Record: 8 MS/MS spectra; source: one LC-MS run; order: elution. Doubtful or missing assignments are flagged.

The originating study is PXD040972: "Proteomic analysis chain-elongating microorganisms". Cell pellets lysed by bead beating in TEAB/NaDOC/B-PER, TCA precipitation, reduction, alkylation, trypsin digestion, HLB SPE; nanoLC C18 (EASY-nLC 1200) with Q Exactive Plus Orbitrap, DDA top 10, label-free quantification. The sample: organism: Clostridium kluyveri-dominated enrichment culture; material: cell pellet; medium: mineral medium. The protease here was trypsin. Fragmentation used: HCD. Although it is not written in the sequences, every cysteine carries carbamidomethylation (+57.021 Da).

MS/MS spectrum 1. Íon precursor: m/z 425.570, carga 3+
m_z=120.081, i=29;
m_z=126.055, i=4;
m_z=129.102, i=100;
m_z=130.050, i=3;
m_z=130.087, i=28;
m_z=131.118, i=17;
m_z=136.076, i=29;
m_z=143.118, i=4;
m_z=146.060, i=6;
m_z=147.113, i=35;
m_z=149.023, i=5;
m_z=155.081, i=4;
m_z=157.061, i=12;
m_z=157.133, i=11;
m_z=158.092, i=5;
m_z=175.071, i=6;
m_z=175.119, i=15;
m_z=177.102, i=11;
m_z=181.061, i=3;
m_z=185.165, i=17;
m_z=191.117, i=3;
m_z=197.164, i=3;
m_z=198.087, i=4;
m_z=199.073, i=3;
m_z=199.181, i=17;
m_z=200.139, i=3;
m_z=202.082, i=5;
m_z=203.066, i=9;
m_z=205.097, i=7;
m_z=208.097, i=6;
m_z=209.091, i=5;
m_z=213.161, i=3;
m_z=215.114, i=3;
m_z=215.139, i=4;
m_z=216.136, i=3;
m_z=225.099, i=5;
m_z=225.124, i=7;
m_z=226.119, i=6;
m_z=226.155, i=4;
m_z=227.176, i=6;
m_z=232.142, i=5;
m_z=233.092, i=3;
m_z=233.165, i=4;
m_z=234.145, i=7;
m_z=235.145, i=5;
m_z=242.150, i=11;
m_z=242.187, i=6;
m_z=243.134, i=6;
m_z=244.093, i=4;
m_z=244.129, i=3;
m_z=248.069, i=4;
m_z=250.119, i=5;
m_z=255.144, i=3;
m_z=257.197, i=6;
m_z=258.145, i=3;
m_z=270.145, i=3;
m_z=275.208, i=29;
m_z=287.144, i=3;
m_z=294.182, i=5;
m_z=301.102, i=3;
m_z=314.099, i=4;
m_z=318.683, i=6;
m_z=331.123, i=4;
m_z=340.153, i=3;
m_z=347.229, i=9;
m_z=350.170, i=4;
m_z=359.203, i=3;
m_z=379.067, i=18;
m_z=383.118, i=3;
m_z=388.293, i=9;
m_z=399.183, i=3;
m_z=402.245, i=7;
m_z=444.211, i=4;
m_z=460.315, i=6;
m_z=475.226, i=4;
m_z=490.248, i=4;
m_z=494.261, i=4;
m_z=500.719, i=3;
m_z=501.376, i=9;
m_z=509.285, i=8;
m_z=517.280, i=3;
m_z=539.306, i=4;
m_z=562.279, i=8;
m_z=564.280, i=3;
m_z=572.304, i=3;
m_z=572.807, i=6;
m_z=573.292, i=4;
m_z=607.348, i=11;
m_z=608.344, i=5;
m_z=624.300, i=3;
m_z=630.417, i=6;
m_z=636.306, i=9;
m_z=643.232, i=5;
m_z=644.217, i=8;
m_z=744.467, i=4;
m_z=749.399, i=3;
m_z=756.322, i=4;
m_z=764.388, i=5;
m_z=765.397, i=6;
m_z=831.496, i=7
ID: IQSDSNELIKK, 99%
Calculated mass: 1273.6878 Da
Marked peaks:
147.113,y1 +K
275.208,y2 +K
388.293,y3 +I
501.376,y4 +L
630.417,y5 +E
744.467,y6 +N
831.496,y7 +S
517.280,y9^2 +SD
242.150,b2 +IQ
444.211,b4 +SD
129.102,y1-H2O
130.087,y1-NH3
257.197,y2-H2O
572.304,y10-H2O^2
225.124,b2-NH3
756.322,b7-H2O
331.123,int QSD

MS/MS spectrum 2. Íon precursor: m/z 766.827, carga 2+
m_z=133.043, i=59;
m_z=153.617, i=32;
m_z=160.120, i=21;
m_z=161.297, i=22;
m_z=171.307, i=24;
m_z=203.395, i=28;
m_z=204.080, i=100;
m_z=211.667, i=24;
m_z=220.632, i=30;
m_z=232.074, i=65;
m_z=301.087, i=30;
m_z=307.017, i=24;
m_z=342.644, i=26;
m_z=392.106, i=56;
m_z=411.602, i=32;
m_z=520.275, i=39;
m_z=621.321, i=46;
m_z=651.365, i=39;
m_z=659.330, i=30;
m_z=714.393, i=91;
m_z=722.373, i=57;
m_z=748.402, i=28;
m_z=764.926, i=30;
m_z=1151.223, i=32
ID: CACGNTFTTGSTQK, 90%
Calculated mass: 1531.6395 Da
Marked peaks:
520.275,y5
621.321,y6 +T
722.373,y7 +T
232.074,b2 +CA
392.106,b3 +C
133.043,a1
204.080,a2

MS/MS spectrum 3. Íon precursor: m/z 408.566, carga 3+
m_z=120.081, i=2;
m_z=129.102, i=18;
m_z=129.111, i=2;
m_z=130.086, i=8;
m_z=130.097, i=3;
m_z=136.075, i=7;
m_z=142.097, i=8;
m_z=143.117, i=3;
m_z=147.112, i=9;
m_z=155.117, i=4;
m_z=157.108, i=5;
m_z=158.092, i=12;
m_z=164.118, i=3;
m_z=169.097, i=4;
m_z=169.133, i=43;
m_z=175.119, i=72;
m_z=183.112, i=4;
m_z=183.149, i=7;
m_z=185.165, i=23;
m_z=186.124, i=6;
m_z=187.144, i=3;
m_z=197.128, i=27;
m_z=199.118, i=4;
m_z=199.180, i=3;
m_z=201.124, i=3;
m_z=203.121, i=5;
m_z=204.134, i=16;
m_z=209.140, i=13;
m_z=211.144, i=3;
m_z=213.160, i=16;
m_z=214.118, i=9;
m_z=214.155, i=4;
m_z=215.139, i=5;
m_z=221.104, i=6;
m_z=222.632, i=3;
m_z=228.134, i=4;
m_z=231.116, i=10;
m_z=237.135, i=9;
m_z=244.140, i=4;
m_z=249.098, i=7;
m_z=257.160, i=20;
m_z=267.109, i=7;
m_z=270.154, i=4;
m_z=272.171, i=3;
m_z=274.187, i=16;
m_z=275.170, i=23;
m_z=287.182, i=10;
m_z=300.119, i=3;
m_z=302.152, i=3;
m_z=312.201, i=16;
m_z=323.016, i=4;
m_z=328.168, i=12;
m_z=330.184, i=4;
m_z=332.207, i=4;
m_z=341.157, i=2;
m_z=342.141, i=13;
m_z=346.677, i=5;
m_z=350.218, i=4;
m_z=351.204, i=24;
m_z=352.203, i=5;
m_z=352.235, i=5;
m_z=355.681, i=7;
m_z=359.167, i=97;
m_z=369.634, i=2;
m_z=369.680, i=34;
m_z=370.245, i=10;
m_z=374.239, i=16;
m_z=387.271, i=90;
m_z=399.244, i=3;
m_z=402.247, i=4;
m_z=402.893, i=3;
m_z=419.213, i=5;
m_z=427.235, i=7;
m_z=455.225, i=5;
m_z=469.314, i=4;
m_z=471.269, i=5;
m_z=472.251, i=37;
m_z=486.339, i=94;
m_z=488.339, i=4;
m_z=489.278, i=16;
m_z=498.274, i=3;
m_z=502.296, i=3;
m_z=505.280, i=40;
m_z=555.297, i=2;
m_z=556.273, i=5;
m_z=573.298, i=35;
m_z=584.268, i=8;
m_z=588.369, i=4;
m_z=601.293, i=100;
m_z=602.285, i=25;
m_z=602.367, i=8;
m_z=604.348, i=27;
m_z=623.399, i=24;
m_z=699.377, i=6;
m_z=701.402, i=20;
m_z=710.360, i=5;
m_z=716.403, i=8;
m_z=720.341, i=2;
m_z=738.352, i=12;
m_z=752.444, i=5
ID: RSDIEHVLVR, 99%
Calculated mass: 1222.6782 Da
Marked peaks:
175.119,y1 +R
274.187,y2 +V
387.271,y3 +L
486.339,y4 +V
623.399,y5 +H
312.201,y5^2
752.444,y6 +E
244.140,b2 +RS
359.167,b3 +D
472.251,b4 +I
601.293,b5 +E
738.352,b6 +H
369.680,b6^2
419.213,b7^2 +V
157.108,y1-H2O
158.092,y1-NH3
257.160,y2-NH3
370.245,y3-NH3
469.314,y4-NH3
341.157,b3-H2O
342.141,b3-NH3
455.225,b4-NH3
584.268,b5-NH3
720.341,b6-H2O
129.111,a1
573.298,a5
710.360,a6
402.893,precursor-NH3^3
185.165,int VL-CO
209.140,int HV-CO
213.160,int VL
237.135,int HV
249.098,int EH-H2O
267.109,int EH
350.218,int HVL

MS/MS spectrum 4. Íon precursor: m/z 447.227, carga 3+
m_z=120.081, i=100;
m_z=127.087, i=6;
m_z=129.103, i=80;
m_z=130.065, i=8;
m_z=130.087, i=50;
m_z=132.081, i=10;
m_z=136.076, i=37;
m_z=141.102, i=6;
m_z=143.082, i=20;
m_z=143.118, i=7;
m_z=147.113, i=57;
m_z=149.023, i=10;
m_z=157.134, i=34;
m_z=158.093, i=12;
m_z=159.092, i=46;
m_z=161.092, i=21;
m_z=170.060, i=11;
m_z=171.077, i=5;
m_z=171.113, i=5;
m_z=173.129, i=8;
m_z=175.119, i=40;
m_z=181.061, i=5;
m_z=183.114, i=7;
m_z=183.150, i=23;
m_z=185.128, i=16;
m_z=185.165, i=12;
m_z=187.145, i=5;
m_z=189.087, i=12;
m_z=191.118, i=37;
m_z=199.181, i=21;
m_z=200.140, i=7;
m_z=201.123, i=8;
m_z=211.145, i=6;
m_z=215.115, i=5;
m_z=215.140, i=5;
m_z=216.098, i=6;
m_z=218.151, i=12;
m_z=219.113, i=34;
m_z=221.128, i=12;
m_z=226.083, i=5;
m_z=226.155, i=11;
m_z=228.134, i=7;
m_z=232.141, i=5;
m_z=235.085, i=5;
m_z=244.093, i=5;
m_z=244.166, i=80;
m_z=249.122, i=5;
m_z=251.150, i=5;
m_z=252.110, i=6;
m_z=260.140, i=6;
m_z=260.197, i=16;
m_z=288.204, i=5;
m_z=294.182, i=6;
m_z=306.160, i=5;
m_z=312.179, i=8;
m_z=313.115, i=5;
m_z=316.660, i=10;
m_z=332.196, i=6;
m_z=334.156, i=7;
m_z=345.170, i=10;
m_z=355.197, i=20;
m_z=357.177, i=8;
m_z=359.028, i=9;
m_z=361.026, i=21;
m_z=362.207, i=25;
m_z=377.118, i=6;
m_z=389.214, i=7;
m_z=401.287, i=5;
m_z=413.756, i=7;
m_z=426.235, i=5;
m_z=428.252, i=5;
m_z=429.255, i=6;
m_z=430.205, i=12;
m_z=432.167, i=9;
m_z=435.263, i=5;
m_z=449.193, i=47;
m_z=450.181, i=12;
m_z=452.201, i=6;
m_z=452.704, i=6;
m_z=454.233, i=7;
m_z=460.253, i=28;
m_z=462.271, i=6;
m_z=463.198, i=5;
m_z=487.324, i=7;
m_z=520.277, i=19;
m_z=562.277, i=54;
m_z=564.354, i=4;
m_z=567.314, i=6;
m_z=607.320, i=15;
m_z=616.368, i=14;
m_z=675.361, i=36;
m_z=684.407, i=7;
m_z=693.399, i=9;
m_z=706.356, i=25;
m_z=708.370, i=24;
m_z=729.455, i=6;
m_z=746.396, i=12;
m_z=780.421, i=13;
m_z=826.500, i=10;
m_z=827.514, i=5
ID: M(ox)DNHPIENLLK, 99%
Calculated mass: 1338.6602 Da
Marked peaks:
147.113,y1 +K
260.197,y2 +L
187.145,y3^2 +L
487.324,y4 +N
244.166,y4^2
616.368,y5 +E
729.455,y6 +I
826.500,y7 +P
413.756,y7^2
377.118,b3 +M(ox)DN
129.103,y1-H2O
130.087,y1-NH3
313.115,b3-CH4SO

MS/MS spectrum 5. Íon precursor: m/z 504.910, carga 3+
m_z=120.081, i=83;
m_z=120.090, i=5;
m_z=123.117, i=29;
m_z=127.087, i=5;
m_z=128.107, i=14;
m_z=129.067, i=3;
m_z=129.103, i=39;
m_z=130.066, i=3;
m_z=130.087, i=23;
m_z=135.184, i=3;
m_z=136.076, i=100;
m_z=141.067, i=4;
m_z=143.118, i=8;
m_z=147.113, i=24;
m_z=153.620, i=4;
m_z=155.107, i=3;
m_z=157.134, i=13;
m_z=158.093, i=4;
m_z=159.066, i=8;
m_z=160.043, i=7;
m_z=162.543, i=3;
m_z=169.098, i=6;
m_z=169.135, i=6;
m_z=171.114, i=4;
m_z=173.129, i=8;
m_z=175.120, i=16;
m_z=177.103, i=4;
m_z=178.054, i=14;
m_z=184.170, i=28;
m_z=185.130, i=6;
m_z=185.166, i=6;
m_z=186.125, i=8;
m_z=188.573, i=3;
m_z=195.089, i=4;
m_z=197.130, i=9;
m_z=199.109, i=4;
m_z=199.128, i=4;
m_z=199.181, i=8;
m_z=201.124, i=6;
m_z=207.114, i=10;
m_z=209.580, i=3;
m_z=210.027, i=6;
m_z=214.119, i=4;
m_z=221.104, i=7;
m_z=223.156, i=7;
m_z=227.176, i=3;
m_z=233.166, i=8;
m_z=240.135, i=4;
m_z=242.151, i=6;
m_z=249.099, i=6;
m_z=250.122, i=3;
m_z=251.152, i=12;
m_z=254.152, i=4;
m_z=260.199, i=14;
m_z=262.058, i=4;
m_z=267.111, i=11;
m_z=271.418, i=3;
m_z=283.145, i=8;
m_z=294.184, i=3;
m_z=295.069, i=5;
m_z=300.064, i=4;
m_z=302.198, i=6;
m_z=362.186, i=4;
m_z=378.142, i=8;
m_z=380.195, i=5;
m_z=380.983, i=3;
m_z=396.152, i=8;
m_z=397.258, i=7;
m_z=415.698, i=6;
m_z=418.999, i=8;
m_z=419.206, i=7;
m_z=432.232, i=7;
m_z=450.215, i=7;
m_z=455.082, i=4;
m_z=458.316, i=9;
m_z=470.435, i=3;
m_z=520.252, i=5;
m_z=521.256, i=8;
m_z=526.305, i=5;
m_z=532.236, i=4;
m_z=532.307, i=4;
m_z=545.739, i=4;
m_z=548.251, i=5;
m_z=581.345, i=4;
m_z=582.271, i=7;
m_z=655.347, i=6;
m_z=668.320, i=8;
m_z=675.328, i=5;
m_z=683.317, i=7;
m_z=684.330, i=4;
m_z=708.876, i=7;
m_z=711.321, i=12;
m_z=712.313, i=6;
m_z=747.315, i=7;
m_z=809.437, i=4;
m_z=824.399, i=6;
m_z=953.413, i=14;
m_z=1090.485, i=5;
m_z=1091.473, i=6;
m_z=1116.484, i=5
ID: YFRDEFEEHLK, 99%
Calculated mass: 1511.7045 Da
Marked peaks:
147.113,y1 +K
260.199,y2 +L
397.258,y3 +H
199.128,y3^2
526.305,y4 +E
655.347,y5 +E
675.328,y10^2
582.271,b4
711.321,b5 +E
1116.484,b8 +FEE
129.103,y1-H2O
130.087,y1-NH3
450.215,b3-NH3
283.145,a2
683.317,a5
362.186,int EHL-H2O
378.142,int EEH-H2O
380.195,int EHL
396.152,int EEH
419.206,int FRD
548.251,int FRDE
120.081,Imm-F
136.076,Imm-Y

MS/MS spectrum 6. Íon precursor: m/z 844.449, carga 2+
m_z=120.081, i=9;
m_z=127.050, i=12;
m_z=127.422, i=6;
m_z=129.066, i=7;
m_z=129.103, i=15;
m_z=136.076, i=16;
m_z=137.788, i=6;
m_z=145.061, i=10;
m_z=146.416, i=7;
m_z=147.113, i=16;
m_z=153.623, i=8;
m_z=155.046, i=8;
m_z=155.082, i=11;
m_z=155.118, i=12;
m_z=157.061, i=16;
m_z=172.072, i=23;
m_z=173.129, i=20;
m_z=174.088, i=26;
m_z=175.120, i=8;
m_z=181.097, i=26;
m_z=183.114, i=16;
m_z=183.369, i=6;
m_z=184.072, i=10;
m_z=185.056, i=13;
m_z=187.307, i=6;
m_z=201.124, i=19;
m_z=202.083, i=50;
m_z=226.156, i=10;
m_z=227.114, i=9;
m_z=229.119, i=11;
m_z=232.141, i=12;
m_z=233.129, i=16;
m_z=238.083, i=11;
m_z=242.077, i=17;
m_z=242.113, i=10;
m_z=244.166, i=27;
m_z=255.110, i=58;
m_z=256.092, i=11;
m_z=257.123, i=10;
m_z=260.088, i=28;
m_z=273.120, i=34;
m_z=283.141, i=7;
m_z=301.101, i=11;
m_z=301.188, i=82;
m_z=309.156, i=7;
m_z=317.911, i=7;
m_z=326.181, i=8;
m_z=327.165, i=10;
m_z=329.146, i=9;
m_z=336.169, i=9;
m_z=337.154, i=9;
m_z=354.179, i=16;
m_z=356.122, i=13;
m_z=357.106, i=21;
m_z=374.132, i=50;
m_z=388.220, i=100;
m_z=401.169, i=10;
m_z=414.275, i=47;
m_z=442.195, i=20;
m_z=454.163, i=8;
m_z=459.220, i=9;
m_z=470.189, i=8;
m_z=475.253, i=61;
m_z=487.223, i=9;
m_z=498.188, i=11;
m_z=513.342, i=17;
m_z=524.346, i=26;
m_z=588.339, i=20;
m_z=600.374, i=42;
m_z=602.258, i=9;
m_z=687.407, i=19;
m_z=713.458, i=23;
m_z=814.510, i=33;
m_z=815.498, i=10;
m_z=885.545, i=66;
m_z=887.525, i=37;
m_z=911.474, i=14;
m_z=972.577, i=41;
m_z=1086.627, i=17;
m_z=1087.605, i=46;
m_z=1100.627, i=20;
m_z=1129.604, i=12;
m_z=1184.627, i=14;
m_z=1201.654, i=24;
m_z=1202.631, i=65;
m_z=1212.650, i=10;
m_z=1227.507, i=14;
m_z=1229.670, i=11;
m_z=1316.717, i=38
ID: GNTVSENVSLVISPGSK, 99%
Calculated mass: 1686.8788 Da
Marked peaks:
147.113,y1 +K
388.220,y4 +PGS
475.253,y5 +S
588.339,y6 +I
687.407,y7 +V
887.525,y9 +SL
1100.627,y11 +NV
1229.670,y12 +E
1316.717,y13 +S
172.072,b2 +GN
273.120,b3 +T
459.220,b5 +VS
129.103,y1-H2O
1212.650,y12-NH3
155.046,b2-NH3
255.110,b3-H2O
256.092,b3-NH3
354.179,b4-H2O
442.195,b5-NH3
242.113,int SPG
329.146,int SPGS
Probable second peptide in the scan: NSGDLDNSATLSVIGPK (2+), giving b2 202.083, y2 244.166, y3 301.188, b4 374.132, y4 414.275, y5 513.342, y6 600.374, y7 713.458, y8 814.510, y9 885.545, y10 972.577

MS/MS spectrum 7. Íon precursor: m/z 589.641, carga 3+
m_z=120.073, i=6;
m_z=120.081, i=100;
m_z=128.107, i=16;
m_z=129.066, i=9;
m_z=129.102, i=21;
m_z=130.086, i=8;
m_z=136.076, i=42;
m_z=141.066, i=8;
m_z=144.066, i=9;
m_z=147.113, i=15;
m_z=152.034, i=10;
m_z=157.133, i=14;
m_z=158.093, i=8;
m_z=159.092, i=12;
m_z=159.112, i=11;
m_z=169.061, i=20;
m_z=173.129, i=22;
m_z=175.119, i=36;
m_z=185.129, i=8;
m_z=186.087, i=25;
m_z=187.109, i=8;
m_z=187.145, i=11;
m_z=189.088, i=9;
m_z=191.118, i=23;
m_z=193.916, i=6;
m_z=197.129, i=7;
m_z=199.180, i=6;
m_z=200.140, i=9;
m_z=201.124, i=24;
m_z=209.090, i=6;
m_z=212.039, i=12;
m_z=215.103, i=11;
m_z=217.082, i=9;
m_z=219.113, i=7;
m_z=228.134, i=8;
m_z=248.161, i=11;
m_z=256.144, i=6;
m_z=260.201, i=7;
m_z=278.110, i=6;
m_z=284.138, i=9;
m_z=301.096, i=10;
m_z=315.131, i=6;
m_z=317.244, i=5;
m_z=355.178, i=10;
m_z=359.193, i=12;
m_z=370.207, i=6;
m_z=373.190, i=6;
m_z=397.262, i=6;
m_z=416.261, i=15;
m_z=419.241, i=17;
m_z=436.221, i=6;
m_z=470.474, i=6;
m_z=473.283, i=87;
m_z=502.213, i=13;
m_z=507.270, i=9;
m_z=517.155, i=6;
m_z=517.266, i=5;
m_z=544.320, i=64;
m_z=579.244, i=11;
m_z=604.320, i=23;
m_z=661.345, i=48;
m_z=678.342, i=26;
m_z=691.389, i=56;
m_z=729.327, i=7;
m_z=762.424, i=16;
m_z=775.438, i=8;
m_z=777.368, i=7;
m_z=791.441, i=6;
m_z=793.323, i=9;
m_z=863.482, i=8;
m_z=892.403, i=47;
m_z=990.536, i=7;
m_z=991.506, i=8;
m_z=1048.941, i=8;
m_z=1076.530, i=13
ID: DKGYDVVDIAFAGGLAR, 99%
Calculated mass: 1765.8999 Da
Marked peaks:
175.119,y1 +R
416.261,y4 +GLA
473.283,y5 +G
544.320,y6 +A
691.389,y7 +F
762.424,y8 +A
990.536,y10 +DI
579.244,b5
892.403,b8 +VVD
1076.530,b10 +IA
158.093,y1-NH3
129.066,int AG
157.133,int IA-CO
185.129,int IA
186.087,int AGG
187.109,int DV-CO
191.118,int AF-CO
215.103,int DV
219.113,int AF
228.134,int GGL
120.081,Imm-F
136.076,Imm-Y

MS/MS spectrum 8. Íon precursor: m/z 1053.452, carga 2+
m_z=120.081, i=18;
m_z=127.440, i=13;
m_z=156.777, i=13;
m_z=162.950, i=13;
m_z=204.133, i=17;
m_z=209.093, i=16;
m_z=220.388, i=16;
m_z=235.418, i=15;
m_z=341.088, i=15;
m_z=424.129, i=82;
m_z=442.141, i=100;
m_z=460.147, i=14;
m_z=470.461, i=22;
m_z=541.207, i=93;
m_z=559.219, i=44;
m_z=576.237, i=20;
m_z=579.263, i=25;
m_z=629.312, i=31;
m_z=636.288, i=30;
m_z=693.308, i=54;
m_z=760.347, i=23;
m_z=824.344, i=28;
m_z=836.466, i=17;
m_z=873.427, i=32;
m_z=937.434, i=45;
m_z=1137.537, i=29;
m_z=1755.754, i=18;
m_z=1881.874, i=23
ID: CGGTTVDDYTVIMGGPMM(ox)GK, 45% / CGGTTVDDYTVIMGGPM(ox)MGK, 45%
Marked peaks (first sequence):
204.133,y2 +GK
579.263,y5 +PMM(ox)
636.288,y6 +G
693.308,y7 +G
824.344,y8 +M
937.434,y9 +I
1137.537,y11 +TV
576.237,b6
1755.754,b17
629.312,y7-CH4SO
760.347,y8-CH4SO
873.427,y9-CH4SO
1881.874,y19-CH4SO